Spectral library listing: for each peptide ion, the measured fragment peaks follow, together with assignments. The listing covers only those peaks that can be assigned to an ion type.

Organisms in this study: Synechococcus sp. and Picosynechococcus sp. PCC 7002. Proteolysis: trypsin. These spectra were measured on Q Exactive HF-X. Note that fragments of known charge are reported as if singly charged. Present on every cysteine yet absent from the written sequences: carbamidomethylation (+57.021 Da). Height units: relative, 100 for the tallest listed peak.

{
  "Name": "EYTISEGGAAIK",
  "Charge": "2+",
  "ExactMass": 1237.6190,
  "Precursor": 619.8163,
  "ions": [[215.140,10,"internal TI"],[260.197,10,"y2"],[265.118,80,"a2"],[275.102,17,"b2-H2O"],[293.114,18,"b2"],[331.232,11,"y3"],[376.150,28,"b3-H2O"],[394.162,6,"b3"],[516.315,25,"y6"],[645.353,16,"y7"],[732.386,100,"y8"],[837.364,22,"b8"],[845.470,23,"y9"],[946.508,34,"y10"]]
}
Est. probability: 99%

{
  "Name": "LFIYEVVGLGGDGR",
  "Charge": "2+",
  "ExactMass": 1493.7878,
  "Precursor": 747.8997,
  "ions": [[232.139,56,"y2"],[233.164,89,"a2"],[261.159,100,"b2"],[277.155,18,"internal IY"],[293.112,18,"internal YE"],[374.244,19,"b3"],[406.196,13,"internal IYE"],[461.210,22,"y5"],[631.312,95,"y7"],[730.384,57,"y8"],[829.442,62,"y9"],[958.493,34,"y10"],[1121.555,98,"y11"],[1234.632,41,"y12"]]
}
Est. probability: 99%